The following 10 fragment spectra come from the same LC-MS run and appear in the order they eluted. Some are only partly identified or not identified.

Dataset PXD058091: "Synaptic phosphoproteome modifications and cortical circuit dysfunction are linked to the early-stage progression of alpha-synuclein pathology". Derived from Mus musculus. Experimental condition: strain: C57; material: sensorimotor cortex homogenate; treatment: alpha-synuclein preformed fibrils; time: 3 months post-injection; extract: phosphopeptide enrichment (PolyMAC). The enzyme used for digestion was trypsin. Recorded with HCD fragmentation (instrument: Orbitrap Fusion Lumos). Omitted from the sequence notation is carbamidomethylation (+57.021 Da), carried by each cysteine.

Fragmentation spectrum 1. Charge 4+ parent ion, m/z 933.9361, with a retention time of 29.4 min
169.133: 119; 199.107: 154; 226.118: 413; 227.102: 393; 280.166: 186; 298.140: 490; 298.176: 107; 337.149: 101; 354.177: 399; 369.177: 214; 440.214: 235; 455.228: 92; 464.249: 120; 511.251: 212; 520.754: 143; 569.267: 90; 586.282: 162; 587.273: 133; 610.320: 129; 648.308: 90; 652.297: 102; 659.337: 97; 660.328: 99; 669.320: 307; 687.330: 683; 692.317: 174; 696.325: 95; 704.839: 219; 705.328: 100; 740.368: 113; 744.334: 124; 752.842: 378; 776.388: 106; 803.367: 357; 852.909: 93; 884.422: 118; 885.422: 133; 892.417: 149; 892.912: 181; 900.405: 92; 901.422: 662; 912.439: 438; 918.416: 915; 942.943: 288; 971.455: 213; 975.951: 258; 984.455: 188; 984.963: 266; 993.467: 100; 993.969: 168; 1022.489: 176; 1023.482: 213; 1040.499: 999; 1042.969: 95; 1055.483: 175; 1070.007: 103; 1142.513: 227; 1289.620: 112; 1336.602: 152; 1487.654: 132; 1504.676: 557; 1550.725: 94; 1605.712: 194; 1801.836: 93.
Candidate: KAQEETPQQPEAAAAVTT(ph)PVTPAGHSHPETNSNEK (95%)
PTMs: phosphorylation on T18
Molecular formula: C153H243N46O61P
Matched intensity: 82%
Backbone bonds with an ion: 17 of 34
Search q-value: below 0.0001
Observed mass: 3731.715 Da
What each peak is:
169.133: 119 ?; 199.107: 154 int TP; 226.118: 413 int PQ; 227.102: 393 int PE; 280.166: 186 int PVT-H2O; 298.140: 490 int PEA; 298.176: 107 int PVT; 337.149: 101 ?; 354.177: 399 int PQQ; 369.177: 214 int PEAA; 440.214: 235 b4-NH3; 455.228: 92 int TPQQ; 464.249: 120 ?; 511.251: 212 int PEAAAA; 520.754: 143 b9 2+; 569.267: 90 ?; 586.282: 162 b5; 587.273: 133 ?; 610.320: 129 ?; 648.308: 90 ?; 652.297: 102 ?; 659.337: 97 a6; 660.328: 99 ?; 669.320: 307 b12 2+; 687.330: 683 b6; 692.317: 174 y6; 696.325: 95 b13-NH3 2+; 704.839: 219 b13 2+; 705.328: 100 ?; 740.368: 113 ?; 744.334: 124 y14-NH3 2+; 752.842: 378 y14 2+; 776.388: 106 ?; 803.367: 357 y15 2+; 852.909: 93 y16 2+; 884.422: 118 ?; 885.422: 133 ?; 892.417: 149 y17-H2O 2+; 892.912: 181 y17-NH3 2+; 900.405: 92 y8-H2O; 901.422: 662 y17 2+; 912.439: 438 b8; 918.416: 915 y8; 942.943: 288 y18-H3PO4 2+; 971.455: 213 b28 3+; 975.951: 258 ?; 984.455: 188 ?; 984.963: 266 ?; 993.467: 100 y19-H3PO4 2+; 993.969: 168 y19-H3PO4 2+ 13C; 1022.489: 176 b9-H2O; 1023.482: 213 b9-NH3; 1040.499: 999 b9; 1042.969: 95 ?; 1055.483: 175 y9; 1070.007: 103 ?; 1142.513: 227 y10; 1289.620: 112 ?; 1336.602: 152 y12; 1487.654: 132 y14-NH3; 1504.676: 557 y14; 1550.725: 94 b15; 1605.712: 194 y15; 1801.836: 93 y17.

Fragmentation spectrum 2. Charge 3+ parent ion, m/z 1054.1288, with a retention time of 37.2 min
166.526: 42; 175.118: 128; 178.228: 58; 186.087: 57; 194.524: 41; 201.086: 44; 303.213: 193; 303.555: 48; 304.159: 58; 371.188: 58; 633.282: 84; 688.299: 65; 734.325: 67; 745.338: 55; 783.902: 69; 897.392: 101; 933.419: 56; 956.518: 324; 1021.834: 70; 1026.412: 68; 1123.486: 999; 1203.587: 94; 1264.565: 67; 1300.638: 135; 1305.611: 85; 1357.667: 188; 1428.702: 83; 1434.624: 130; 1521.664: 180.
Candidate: LDVSHS(ph)DTEESVTDHAGPPSSELQGSDKR (15%) / LDVS(ph)HSDTEESVTDHAGPPSSELQGSDKR (15%) / LDVSHSDTEES(ph)VTDHAGPPSSELQGSDKR (15%) / LDVSHSDTEESVT(ph)DHAGPPSSELQGSDKR (10%)
Localization is not certain.
Observed mass: 3159.365 Da
What each peak is, assuming the first:
166.526: 42 ?; 175.118: 128 y1; 178.228: 58 ?; 186.087: 57 ?; 194.524: 41 ?; 201.086: 44 ?; 303.213: 193 y2; 303.555: 48 ?; 304.159: 58 ?; 371.188: 58 int ELQ; 633.282: 84 ?; 688.299: 65 ?; 734.325: 67 ?; 745.338: 55 ?; 783.902: 69 ?; 897.392: 101 ?; 933.419: 56 ?; 956.518: 324 ?; 1021.834: 70 ?; 1026.412: 68 ?; 1123.486: 999 ?; 1203.587: 94 y11; 1264.565: 67 ?; 1300.638: 135 y12; 1305.611: 85 ?; 1357.667: 188 y13; 1428.702: 83 y14; 1434.624: 130 ?; 1521.664: 180 ?.

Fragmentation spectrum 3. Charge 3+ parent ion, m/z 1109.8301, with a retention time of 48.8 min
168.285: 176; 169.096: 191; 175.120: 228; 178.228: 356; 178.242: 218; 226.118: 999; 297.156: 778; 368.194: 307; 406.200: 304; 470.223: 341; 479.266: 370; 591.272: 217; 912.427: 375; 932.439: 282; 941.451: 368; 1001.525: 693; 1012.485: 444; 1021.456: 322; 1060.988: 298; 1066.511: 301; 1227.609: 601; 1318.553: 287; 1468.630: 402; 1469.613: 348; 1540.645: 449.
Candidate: APQASICSDVDGFPTSQATS(ph)PEPGKKDEEAK (45%) / APQASICSDVDGFPTS(ph)QATSPEPGKKDEEAK (5%)
Localization is not certain.
Observed mass: 3326.468 Da
What each peak is, assuming the first:
168.285: 176 ?; 169.096: 191 b2; 175.120: 228 ?; 178.228: 356 ?; 178.242: 218 ?; 226.118: 999 ?; 297.156: 778 b3; 368.194: 307 b4; 406.200: 304 ?; 470.223: 341 ?; 479.266: 370 ?; 591.272: 217 y5; 912.427: 375 ?; 932.439: 282 ?; 941.451: 368 y18-H3PO4 2+; 1001.525: 693 y9; 1012.485: 444 ?; 1021.456: 322 ?; 1060.988: 298 ?; 1066.511: 301 ?; 1227.609: 601 y11; 1318.553: 287 ?; 1468.630: 402 ?; 1469.613: 348 ?; 1540.645: 449 ?.

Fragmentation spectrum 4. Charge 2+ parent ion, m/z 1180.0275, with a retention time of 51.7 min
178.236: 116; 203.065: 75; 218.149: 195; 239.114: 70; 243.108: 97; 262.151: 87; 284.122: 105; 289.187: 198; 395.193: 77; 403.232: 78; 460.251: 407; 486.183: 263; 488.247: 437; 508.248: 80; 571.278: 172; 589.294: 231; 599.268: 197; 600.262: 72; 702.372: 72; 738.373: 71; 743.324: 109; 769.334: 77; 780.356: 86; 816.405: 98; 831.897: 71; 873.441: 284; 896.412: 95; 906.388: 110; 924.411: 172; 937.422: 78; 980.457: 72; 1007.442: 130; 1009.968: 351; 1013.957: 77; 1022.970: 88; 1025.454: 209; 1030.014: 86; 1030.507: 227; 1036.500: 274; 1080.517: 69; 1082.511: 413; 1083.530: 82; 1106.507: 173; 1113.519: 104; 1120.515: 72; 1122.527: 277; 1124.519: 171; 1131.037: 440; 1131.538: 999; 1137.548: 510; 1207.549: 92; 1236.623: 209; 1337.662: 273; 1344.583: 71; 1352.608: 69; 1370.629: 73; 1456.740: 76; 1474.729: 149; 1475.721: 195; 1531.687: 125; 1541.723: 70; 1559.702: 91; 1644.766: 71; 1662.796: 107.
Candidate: SDVS(ph)DISTHTVTYGNIEGNAAK (85%) / S(ph)DVSDISTHTVTYGNIEGNAAK (10%)
Localization is not certain.
PTMs: phosphorylation on S4
Molecular formula: C95H152N27O41P
Matched intensity: 64%
Backbone bonds with an ion: 15 of 21
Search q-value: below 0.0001
Observed mass: 2358.040 Da
What each peak is, assuming the first:
178.236: 116 ?; 203.065: 75 b2; 218.149: 195 y2; 239.114: 70 int TH; 243.108: 97 int GNA; 262.151: 87 ?; 284.122: 105 b3-H2O; 289.187: 198 y3; 395.193: 77 ?; 403.232: 78 y4; 460.251: 407 y5; 486.183: 263 b5-H3PO4; 488.247: 437 ?; 508.248: 80 ?; 571.278: 172 y6-H2O; 589.294: 231 y6; 599.268: 197 b6-H3PO4; 600.262: 72 ?; 702.372: 72 y7; 738.373: 71 ?; 743.324: 109 ?; 769.334: 77 ?; 780.356: 86 b15-H3PO4 2+; 816.405: 98 y8; 831.897: 71 y16 2+; 873.441: 284 y9; 896.412: 95 ?; 906.388: 110 ?; 924.411: 172 b9-H3PO4; 937.422: 78 ?; 980.457: 72 y19-H3PO4 2+; 1007.442: 130 ?; 1009.968: 351 ?; 1013.957: 77 ?; 1022.970: 88 ?; 1025.454: 209 b10-H3PO4; 1030.014: 86 y20-H3PO4 2+; 1030.507: 227 ?; 1036.500: 274 y10; 1080.517: 69 ?; 1082.511: 413 ?; 1083.530: 82 ?; 1106.507: 173 ?; 1113.519: 104 ?; 1120.515: 72 y11-NH3; 1122.527: 277 ?; 1124.519: 171 b11-H3PO4; 1131.037: 440 precursor-H3PO4 2+; 1131.538: 999 precursor-H3PO4 2+ 13C; 1137.548: 510 y11; 1207.549: 92 ?; 1236.623: 209 y12; 1337.662: 273 y13; 1344.583: 71 ?; 1352.608: 69 ?; 1370.629: 73 ?; 1456.740: 76 y14-H2O; 1474.729: 149 y14; 1475.721: 195 y14 13C; 1531.687: 125 ?; 1541.723: 70 ?; 1559.702: 91 b15-H3PO4; 1644.766: 71 y16-H2O; 1662.796: 107 y16.

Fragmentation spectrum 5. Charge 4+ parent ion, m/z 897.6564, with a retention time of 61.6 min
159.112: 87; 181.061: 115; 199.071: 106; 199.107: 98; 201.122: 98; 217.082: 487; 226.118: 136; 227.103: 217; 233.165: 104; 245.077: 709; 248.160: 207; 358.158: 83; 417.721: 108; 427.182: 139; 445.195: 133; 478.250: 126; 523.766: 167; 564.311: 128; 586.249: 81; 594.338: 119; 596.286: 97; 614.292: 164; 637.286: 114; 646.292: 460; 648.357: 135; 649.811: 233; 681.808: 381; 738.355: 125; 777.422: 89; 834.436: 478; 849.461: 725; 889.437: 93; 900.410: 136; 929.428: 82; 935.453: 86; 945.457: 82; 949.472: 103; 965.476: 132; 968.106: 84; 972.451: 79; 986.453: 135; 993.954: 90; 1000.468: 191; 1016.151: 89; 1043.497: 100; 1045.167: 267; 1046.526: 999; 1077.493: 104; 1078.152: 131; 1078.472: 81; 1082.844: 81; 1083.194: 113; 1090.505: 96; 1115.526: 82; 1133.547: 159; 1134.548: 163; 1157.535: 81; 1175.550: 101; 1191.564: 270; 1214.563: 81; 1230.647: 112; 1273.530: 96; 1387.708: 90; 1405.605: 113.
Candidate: DELSLEDSSRGESPVTADVSRGS(ph)PECVGLTETK (65%) / DELSLEDSSRGESPVTADVS(ph)RGSPECVGLTETK (15%) / DELSLEDSSRGESPVT(ph)ADVSRGSPECVGLTETK (5%)
Localization is not certain.
Observed mass: 3586.596 Da
What each peak is, assuming the first:
159.112: 87 ?; 181.061: 115 ?; 199.071: 106 ?; 199.107: 98 ?; 201.122: 98 ?; 217.082: 487 a2; 226.118: 136 ?; 227.103: 217 ?; 233.165: 104 ?; 245.077: 709 b2; 248.160: 207 y2; 358.158: 83 b3; 417.721: 108 ?; 427.182: 139 b4-H2O; 445.195: 133 b4; 478.250: 126 y4; 523.766: 167 ?; 564.311: 128 ?; 586.249: 81 ?; 594.338: 119 ?; 596.286: 97 ?; 614.292: 164 ?; 637.286: 114 ?; 646.292: 460 ?; 648.357: 135 y6; 649.811: 233 ?; 681.808: 381 ?; 738.355: 125 ?; 777.422: 89 ?; 834.436: 478 ?; 849.461: 725 ?; 889.437: 93 y8-H2O; 900.410: 136 y25 3+; 929.428: 82 y26 3+; 935.453: 86 ?; 945.457: 82 ?; 949.472: 103 ?; 965.476: 132 ?; 968.106: 84 ?; 972.451: 79 ?; 986.453: 135 ?; 993.954: 90 y18 2+; 1000.468: 191 ?; 1016.151: 89 ?; 1043.497: 100 y19 2+; 1045.167: 267 ?; 1046.526: 999 ?; 1077.493: 104 y30 3+; 1078.152: 131 ?; 1078.472: 81 ?; 1082.844: 81 ?; 1083.194: 113 ?; 1090.505: 96 ?; 1115.526: 82 y10-H2O; 1133.547: 159 y10; 1134.548: 163 y10 13C; 1157.535: 81 ?; 1175.550: 101 ?; 1191.564: 270 ?; 1214.563: 81 ?; 1230.647: 112 ?; 1273.530: 96 ?; 1387.708: 90 ?; 1405.605: 113 b13.

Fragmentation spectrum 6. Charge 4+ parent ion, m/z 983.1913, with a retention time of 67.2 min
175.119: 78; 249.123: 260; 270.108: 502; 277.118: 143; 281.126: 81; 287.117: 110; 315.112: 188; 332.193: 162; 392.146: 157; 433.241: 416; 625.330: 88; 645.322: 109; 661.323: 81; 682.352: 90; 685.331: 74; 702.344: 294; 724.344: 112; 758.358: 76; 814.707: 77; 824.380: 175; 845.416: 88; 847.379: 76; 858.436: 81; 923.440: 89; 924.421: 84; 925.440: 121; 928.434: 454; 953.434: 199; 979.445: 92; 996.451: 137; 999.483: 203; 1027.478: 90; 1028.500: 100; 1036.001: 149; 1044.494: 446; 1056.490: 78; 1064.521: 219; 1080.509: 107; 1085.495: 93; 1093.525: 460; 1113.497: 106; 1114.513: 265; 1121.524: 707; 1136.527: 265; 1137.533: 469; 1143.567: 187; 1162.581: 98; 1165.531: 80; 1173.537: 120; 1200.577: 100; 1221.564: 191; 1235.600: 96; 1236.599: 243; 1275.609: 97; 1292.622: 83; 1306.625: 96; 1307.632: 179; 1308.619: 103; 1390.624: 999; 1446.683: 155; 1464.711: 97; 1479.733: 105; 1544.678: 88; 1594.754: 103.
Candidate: FEDYLREPAPGDPGCGPEELRPPSPAS(ph)PEGPDTGQK (75%) / FEDYLREPAPGDPGCGPEELRPPS(ph)PASPEGPDTGQK (25%)
Localization is not certain.
Observed mass: 3928.736 Da
What each peak is, assuming the first:
175.119: 78 ?; 249.123: 260 a2; 270.108: 502 int PGD; 277.118: 143 b2; 281.126: 81 ?; 287.117: 110 ?; 315.112: 188 int PGC; 332.193: 162 y3; 392.146: 157 b3; 433.241: 416 y4; 625.330: 88 int PEELR; 645.322: 109 y6; 661.323: 81 ?; 682.352: 90 ?; 685.331: 74 ?; 702.344: 294 y7; 724.344: 112 ?; 758.358: 76 ?; 814.707: 77 ?; 824.380: 175 b6; 845.416: 88 ?; 847.379: 76 y24 3+; 858.436: 81 y17-H3PO4 2+; 923.440: 89 ?; 924.421: 84 ?; 925.440: 121 a7; 928.434: 454 y9; 953.434: 199 b7; 979.445: 92 ?; 996.451: 137 ?; 999.483: 203 ?; 1027.478: 90 y19-H2O 2+; 1028.500: 100 ?; 1036.001: 149 y20-H3PO4 2+; 1044.494: 446 ?; 1056.490: 78 ?; 1064.521: 219 y21-H3PO4 2+; 1080.509: 107 ?; 1085.495: 93 ?; 1093.525: 460 a9; 1113.497: 106 y21 2+; 1114.513: 265 ?; 1121.524: 707 b9; 1136.527: 265 ?; 1137.533: 469 ?; 1143.567: 187 ?; 1162.581: 98 ?; 1165.531: 80 y12-H3PO4; 1173.537: 120 ?; 1200.577: 100 b10-H2O; 1221.564: 191 y24-H3PO4 2+; 1235.600: 96 ?; 1236.599: 243 ?; 1275.609: 97 b11; 1292.622: 83 ?; 1306.625: 96 ?; 1307.632: 179 ?; 1308.619: 103 ?; 1390.624: 999 b12; 1446.683: 155 y15-H3PO4; 1464.711: 97 ?; 1479.733: 105 ?; 1544.678: 88 b14; 1594.754: 103 ?.

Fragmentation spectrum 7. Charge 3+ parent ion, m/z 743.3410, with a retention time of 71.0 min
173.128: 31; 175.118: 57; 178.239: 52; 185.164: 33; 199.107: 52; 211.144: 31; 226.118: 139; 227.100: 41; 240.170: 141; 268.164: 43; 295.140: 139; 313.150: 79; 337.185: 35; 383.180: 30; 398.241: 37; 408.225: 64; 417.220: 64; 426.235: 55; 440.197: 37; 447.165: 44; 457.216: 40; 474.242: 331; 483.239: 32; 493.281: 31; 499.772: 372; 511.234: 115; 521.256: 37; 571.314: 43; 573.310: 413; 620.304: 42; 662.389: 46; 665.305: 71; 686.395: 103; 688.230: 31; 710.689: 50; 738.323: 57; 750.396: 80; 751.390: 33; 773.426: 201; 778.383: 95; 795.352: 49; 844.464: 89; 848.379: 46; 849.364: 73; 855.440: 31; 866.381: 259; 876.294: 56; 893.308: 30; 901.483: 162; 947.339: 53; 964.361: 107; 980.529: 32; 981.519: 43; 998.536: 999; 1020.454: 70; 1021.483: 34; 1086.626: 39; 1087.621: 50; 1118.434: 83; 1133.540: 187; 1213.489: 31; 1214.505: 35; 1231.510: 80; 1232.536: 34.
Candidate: (pyro)-QSGT(ph)PPGM(ox)GAPGIPGASIVGGAGGR (45%) / (pyro)-QSGT(ph)PPGMGAP(ox)GIPGASIVGGAGGR (40%) / (pyro)-QS(ph)GTPPGM(ox)GAPGIPGASIVGGAGGR (5%)
Localization is not certain.
Observed mass: 2227.001 Da
What each peak is, assuming the first:
173.128: 31 ?; 175.118: 57 y1; 178.239: 52 ?; 185.164: 33 ?; 199.107: 52 ?; 211.144: 31 int IP; 226.118: 139 int GAP; 227.100: 41 ?; 240.170: 141 ?; 268.164: 43 int PGI; 295.140: 139 ?; 313.150: 79 int PGAS; 337.185: 35 ?; 383.180: 30 ?; 398.241: 37 ?; 408.225: 64 ?; 417.220: 64 y5; 426.235: 55 int PGASI; 440.197: 37 ?; 447.165: 44 ?; 457.216: 40 y6-NH3; 474.242: 331 y6; 483.239: 32 ?; 493.281: 31 ?; 499.772: 372 y12 2+; 511.234: 115 ?; 521.256: 37 ?; 571.314: 43 ?; 573.310: 413 y7; 620.304: 42 ?; 662.389: 46 ?; 665.305: 71 ?; 686.395: 103 y8; 688.230: 31 b7; 710.689: 50 precursor-H3PO4 3+; 738.323: 57 ?; 750.396: 80 ?; 751.390: 33 ?; 773.426: 201 y9; 778.383: 95 ?; 795.352: 49 ?; 844.464: 89 y10; 848.379: 46 ?; 849.364: 73 ?; 855.440: 31 ?; 866.381: 259 ?; 876.294: 56 ?; 893.308: 30 ?; 901.483: 162 y11; 947.339: 53 ?; 964.361: 107 ?; 980.529: 32 y12-H2O; 981.519: 43 y12-NH3; 998.536: 999 y12; 1020.454: 70 ?; 1021.483: 34 ?; 1086.626: 39 ?; 1087.621: 50 ?; 1118.434: 83 ?; 1133.540: 187 ?; 1213.489: 31 ?; 1214.505: 35 ?; 1231.510: 80 ?; 1232.536: 34 ?.

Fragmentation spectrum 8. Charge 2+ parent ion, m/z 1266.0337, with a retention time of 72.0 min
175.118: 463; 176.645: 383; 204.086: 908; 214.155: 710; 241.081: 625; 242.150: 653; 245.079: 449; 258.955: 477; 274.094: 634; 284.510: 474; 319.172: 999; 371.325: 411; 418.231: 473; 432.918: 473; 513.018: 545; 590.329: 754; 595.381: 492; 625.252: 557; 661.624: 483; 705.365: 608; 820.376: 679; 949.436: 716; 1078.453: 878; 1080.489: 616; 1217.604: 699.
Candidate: QILEMS(ph)AEEDNLEEDDTAVSGR (90%)
PTMs: phosphorylation on S6
Molecular formula: C98H160N27O47PS
Matched intensity: 43%
Backbone bonds with an ion: 8 of 21
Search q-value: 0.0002
Observed mass: 2530.053 Da
What each peak is:
175.118: 463 y1; 176.645: 383 ?; 204.086: 908 ?; 214.155: 710 a2; 241.081: 625 ?; 242.150: 653 b2; 245.079: 449 ?; 258.955: 477 ?; 274.094: 634 ?; 284.510: 474 ?; 319.172: 999 y3; 371.325: 411 ?; 418.231: 473 ?; 432.918: 473 ?; 513.018: 545 ?; 590.329: 754 y6; 595.381: 492 ?; 625.252: 557 ?; 661.624: 483 ?; 705.365: 608 y7; 820.376: 679 y8; 949.436: 716 y9; 1078.453: 878 y10; 1080.489: 616 ?; 1217.604: 699 ?.

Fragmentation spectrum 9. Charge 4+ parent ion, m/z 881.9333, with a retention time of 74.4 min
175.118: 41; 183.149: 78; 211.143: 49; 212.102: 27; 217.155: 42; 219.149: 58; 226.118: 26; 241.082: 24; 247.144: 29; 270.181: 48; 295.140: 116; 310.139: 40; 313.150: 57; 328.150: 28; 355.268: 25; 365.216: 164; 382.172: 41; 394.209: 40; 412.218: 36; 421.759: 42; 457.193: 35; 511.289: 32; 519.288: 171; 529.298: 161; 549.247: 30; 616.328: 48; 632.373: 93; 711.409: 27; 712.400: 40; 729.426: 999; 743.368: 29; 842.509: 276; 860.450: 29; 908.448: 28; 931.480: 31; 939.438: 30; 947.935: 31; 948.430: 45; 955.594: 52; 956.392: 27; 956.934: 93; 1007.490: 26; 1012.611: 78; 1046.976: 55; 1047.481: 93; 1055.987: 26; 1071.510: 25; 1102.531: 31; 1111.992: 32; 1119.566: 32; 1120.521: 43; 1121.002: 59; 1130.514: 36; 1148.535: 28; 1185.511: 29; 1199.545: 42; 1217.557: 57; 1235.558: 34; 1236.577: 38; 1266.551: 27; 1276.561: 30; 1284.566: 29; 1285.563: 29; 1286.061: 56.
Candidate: FVSDS(ph)PKDAKEPLSTTEPTEEGSGILPLGSVTR (70%) / FVS(ph)DSPKDAKEPLSTTEPTEEGSGILPLGSVTR (20%)
Localization is not certain.
Observed mass: 3523.704 Da
What each peak is, assuming the first:
175.118: 41 y1; 183.149: 78 int PL-CO; 211.143: 49 int PL; 212.102: 27 ?; 217.155: 42 ?; 219.149: 58 a2; 226.118: 26 ?; 241.082: 24 ?; 247.144: 29 b2; 270.181: 48 ?; 295.140: 116 ?; 310.139: 40 int TEP-H2O; 313.150: 57 ?; 328.150: 28 int TEP; 355.268: 25 ?; 365.216: 164 y7 2+; 382.172: 41 ?; 394.209: 40 ?; 412.218: 36 int PKDA; 421.759: 42 y8 2+; 457.193: 35 int EPTE; 511.289: 32 ?; 519.288: 171 y5; 529.298: 161 ?; 549.247: 30 ?; 616.328: 48 ?; 632.373: 93 y6; 711.409: 27 y7-H2O; 712.400: 40 y7-NH3; 729.426: 999 y7; 743.368: 29 b7-H3PO4; 842.509: 276 y8; 860.450: 29 ?; 908.448: 28 ?; 931.480: 31 ?; 939.438: 30 ?; 947.935: 31 b17-H2O 2+; 948.430: 45 b17-H2O 2+ 13C; 955.594: 52 y9; 956.392: 27 ?; 956.934: 93 b17 2+; 1007.490: 26 ?; 1012.611: 78 y10; 1046.976: 55 b19-H2O 2+; 1047.481: 93 b19-H2O 2+ 13C; 1055.987: 26 b19 2+; 1071.510: 25 b20-H3PO4 2+; 1102.531: 31 ?; 1111.992: 32 b20-NH3 2+; 1119.566: 32 ?; 1120.521: 43 ?; 1121.002: 59 ?; 1130.514: 36 ?; 1148.535: 28 ?; 1185.511: 29 ?; 1199.545: 42 ?; 1217.557: 57 ?; 1235.558: 34 ?; 1236.577: 38 b24-H3PO4 2+; 1266.551: 27 b11-H2O; 1276.561: 30 b24-H2O 2+; 1284.566: 29 ?; 1285.563: 29 b24 2+; 1286.061: 56 b24 2+ 13C.

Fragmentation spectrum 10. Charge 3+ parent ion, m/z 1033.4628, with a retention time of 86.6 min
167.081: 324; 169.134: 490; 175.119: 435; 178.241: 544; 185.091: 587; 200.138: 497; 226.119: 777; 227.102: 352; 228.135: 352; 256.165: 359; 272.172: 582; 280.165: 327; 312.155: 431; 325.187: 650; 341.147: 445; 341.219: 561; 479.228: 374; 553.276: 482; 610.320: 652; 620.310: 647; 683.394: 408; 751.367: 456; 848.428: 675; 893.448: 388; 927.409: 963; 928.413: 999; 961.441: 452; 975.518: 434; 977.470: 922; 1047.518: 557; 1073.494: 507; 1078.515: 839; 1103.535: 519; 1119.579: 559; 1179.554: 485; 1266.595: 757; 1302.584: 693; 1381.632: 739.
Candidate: NIIEATHMYDNVAEACSTTEEVFNSPR (90%)
PTMs: only the fixed ones
Molecular formula: C130H200N36O48S2
Matched intensity: 37%
Backbone bonds with an ion: 12 of 26
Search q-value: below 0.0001
Observed mass: 3097.367 Da
What each peak is:
167.081: 324 ?; 169.134: 490 ?; 175.119: 435 y1; 178.241: 544 ?; 185.091: 587 ?; 200.138: 497 a2; 226.119: 777 ?; 227.102: 352 ?; 228.135: 352 b2; 256.165: 359 ?; 272.172: 582 y2; 280.165: 327 ?; 312.155: 431 ?; 325.187: 650 ?; 341.147: 445 ?; 341.219: 561 b3; 479.228: 374 ?; 553.276: 482 ?; 610.320: 652 ?; 620.310: 647 y5; 683.394: 408 ?; 751.367: 456 ?; 848.428: 675 y7; 893.448: 388 ?; 927.409: 963 ?; 928.413: 999 ?; 961.441: 452 ?; 975.518: 434 ?; 977.470: 922 y8; 1047.518: 557 ?; 1073.494: 507 b9; 1078.515: 839 y9; 1103.535: 519 ?; 1119.579: 559 ?; 1179.554: 485 y10; 1266.595: 757 y11; 1302.584: 693 b11; 1381.632: 739 ?.